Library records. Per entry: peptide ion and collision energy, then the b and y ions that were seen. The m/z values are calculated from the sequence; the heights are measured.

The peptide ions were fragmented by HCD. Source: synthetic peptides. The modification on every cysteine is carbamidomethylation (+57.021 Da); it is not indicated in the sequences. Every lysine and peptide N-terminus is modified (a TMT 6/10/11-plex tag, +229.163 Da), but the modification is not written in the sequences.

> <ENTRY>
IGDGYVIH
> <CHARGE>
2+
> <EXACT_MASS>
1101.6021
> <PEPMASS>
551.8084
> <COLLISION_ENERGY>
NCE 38
mass/charge | RA | ion
:-: | :-: | :-:
156.077 | 999 | y1
269.161 | 150 | y2
343.254 | 80 | b1
368.229 | 10 | y3
400.276 | 20 | b2
515.303 | 170 | b3
572.324 | 190 | b4
735.387 | 519 | b5
834.456 | 330 | b6
947.540 | 140 | b7

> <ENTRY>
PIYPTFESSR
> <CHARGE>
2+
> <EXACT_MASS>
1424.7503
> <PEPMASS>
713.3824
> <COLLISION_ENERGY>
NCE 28
mass/charge | RA | ion
:-: | :-: | :-:
175.119 | 360 | y1
262.151 | 60 | y2
327.223 | 30 | b1
349.183 | 689 | y3
440.307 | 789 | b2
478.226 | 30 | y4
603.370 | 999 | b3
625.294 | 40 | y5
700.423 | 40 | b4
726.342 | 40 | y6
801.471 | 210 | b5
823.394 | 809 | y7
948.539 | 130 | b6
986.458 | 420 | y8
1077.582 | 320 | b7
1099.542 | 90 | y9
1164.614 | 80 | b8

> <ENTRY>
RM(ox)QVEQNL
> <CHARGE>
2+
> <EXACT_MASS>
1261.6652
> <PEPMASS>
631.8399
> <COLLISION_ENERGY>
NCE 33
mass/charge | RA | ion
:-: | :-: | :-:
132.102 | 90 | y1
246.145 | 300 | y2
374.203 | 160 | y3
380.720 | 100 | b4 2+
386.271 | 140 | b1
445.242 | 599 | b5 2+
509.271 | 529 | b6 2+
566.293 | 999 | b7 2+
661.365 | 90 | b3
760.434 | 110 | b4
889.476 | 170 | b5
1017.535 | 170 | b6

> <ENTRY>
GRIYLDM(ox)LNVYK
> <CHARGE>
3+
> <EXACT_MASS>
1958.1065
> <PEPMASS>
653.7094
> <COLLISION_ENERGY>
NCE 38
mass/charge | RA | ion
:-: | :-: | :-:
222.150 | 50 | b2 2+
278.692 | 10 | b3 2+
360.224 | 30 | b4 2+
376.276 | 300 | y1
416.766 | 40 | b5 2+
443.293 | 10 | b2
474.279 | 999 | b6 2+
539.339 | 619 | y2
547.797 | 110 | b7 2+
604.339 | 30 | b8 2+
620.844 | 20 | y8 2+
638.407 | 170 | y3
661.360 | 100 | b9 2+
710.895 | 20 | b10 2+
719.440 | 10 | b4
752.450 | 150 | y4
792.426 | 20 | b11 2+
865.534 | 40 | y5
947.551 | 70 | b6
1012.570 | 10 | y6

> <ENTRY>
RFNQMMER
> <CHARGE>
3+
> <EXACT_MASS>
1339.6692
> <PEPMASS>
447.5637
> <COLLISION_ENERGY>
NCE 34
mass/charge | RA | ion
:-: | :-: | :-:
175.119 | 999 | y1
193.639 | 90 | b1 2+
304.162 | 130 | y2
324.195 | 60 | b3 2+
388.224 | 240 | b4 2+
435.202 | 390 | y3
453.745 | 190 | b5 2+
519.265 | 120 | b6 2+
533.340 | 40 | b2
566.242 | 200 | y4
583.786 | 90 | b7 2+
647.383 | 70 | b3
694.301 | 60 | y5
775.441 | 60 | b4
808.344 | 40 | y6
906.482 | 40 | b5
955.412 | 70 | y7

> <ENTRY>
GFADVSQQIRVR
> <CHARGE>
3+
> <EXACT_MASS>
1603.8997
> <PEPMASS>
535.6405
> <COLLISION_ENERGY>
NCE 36
mass/charge | RA | ion
:-: | :-: | :-:
175.119 | 340 | y1
215.648 | 10 | y3 2+
272.190 | 20 | y4 2+
274.187 | 80 | y2
287.192 | 40 | b1
336.219 | 20 | y5 2+
400.248 | 30 | y6 2+
430.288 | 30 | y3
434.260 | 90 | b2
443.764 | 70 | y7 2+
493.299 | 879 | y8 2+
505.297 | 140 | b3
543.373 | 30 | y4
550.812 | 30 | y9 2+
586.331 | 40 | y10 2+
620.324 | 999 | b4
659.865 | 40 | y11 2+
666.367 | 160 | b10 2+
671.431 | 40 | y5
715.901 | 90 | b11 2+
719.393 | 160 | b5
799.490 | 20 | y6
806.425 | 80 | b6
886.522 | 30 | y7
934.483 | 30 | b7
1062.542 | 20 | b8

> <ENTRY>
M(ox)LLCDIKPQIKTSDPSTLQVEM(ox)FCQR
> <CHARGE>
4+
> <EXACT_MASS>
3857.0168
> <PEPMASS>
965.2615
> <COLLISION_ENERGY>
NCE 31
mass/charge | RA | ion
:-: | :-: | :-:
674.890 | 95 | b7 2+
783.116 | 999 | b14 3+
878.431 | 143 | b5
956.510 | 95 | y20 3+
958.541 | 95 | b19 3+
985.423 | 48 | y7
994.205 | 95 | y21 3+
1255.633 | 48 | y19 2+
1511.698 | 333 | y12